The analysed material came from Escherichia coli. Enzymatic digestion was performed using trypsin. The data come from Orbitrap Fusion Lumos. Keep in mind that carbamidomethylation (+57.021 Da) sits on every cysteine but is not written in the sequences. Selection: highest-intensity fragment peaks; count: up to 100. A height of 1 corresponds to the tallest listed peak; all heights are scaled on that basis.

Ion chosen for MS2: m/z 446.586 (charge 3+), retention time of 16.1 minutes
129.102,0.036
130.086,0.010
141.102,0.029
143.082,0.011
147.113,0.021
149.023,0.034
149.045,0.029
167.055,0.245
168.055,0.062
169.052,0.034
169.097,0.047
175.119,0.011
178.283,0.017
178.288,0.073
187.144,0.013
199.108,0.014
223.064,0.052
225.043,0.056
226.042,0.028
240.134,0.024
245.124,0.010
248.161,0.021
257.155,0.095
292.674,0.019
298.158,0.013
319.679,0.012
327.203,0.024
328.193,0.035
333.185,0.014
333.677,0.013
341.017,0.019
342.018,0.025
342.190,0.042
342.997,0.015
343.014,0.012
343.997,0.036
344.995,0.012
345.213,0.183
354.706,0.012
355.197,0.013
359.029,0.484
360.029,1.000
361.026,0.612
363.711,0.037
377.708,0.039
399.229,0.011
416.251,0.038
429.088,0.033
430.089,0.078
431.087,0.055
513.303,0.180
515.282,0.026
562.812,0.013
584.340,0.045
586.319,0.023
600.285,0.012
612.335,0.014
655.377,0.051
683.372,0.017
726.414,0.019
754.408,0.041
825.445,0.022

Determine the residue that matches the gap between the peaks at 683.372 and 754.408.
Gap: 71.036 | Match: alanine (A) | Residue mass: 71.037

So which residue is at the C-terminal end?
The residue is lysine (K).

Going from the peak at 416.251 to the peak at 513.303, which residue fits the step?
Observed 97.052, residue mass 97.053, matched to proline (P).

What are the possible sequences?
KKEEPAAAPAPTK (0.99)

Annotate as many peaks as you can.
ion	m/z
y1	147.113
y2	248.161
y3	345.213
y4	416.251
y5	513.303
y5^2	257.155
y6	584.340
y6^2	292.674
y7	655.377
y7^2	328.193
y8	726.414
y8^2	363.711
b2^2	129.102
b4	515.282
b5	612.335
b6	683.372
b6^2	342.190
b7	754.408
b7^2	377.708
b8	825.445
y1-17	130.086
y3-18	327.203
y7-17^2	319.679
y8-18^2	354.706
y8-17^2	355.197
b5-17^2	298.158
b6-18^2	333.185
b6-17^2	333.677
int PAA	240.134